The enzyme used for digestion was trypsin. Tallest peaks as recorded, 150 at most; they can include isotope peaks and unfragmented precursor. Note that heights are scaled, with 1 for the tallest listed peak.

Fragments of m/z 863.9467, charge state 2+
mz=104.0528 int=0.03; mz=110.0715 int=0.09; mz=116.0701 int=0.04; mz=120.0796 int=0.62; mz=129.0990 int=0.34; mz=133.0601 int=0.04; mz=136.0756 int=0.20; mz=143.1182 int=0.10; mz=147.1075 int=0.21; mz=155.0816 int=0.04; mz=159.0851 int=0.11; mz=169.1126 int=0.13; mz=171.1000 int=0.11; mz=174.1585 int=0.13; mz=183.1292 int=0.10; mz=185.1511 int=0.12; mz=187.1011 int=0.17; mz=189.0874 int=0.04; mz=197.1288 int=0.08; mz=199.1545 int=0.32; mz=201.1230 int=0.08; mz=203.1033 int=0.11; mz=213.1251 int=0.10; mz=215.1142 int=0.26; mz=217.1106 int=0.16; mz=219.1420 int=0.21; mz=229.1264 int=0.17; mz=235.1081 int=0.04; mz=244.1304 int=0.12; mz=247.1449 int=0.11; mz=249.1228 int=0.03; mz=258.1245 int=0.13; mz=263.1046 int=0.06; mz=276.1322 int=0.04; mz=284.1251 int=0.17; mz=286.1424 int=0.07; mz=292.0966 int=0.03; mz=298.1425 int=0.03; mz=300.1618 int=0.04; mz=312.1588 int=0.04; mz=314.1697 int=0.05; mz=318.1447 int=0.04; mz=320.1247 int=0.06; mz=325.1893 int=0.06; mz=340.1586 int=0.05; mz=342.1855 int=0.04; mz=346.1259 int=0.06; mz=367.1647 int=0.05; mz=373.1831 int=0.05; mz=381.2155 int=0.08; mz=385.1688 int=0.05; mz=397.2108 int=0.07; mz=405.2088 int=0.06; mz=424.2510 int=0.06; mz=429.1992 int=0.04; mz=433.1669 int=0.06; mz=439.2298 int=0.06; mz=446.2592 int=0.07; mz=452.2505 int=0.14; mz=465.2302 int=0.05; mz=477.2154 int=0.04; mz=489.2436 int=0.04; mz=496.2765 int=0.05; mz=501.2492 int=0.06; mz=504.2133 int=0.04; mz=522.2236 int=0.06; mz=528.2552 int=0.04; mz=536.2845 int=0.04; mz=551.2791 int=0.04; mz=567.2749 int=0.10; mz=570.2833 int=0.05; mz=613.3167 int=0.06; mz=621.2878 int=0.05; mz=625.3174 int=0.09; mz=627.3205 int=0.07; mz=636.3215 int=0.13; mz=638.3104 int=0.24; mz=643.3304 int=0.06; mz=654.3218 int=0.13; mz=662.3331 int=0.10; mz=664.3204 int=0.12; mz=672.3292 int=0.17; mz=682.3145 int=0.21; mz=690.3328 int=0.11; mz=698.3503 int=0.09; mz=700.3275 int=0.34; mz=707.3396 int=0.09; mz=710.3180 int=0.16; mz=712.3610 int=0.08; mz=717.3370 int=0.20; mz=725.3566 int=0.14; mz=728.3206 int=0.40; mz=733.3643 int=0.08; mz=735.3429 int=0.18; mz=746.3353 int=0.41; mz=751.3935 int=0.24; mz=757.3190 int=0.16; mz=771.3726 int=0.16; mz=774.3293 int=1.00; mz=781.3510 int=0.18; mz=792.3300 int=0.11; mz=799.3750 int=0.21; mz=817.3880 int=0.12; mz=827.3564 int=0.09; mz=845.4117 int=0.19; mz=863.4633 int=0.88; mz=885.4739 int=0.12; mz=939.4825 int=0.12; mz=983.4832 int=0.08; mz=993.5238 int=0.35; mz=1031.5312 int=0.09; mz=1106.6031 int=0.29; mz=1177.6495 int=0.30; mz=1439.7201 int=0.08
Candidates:
#1 VDSTFALELLADAYAK (high, 99%)
Mods: none
Monoisotopic mass: 1725.8825 Da
Precursor error: -2.1 ppm
Bonds covered: 8 of 15
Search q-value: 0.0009
Observed mass: 1725.879 Da
Fragment ions: 120.08: F immonium, 993.52: y9, 1177.65: y11, 1106.60: y10, 638.31: y6, 751.39: y7, 136.08: Y immonium, 845.41: b8-18, 284.13: b3-18, 452.25: y4, 567.27: y5, 381.22: y3, 201.12: y2-17, 385.17: b4-18, 314.17: internal ALE, 621.29: b6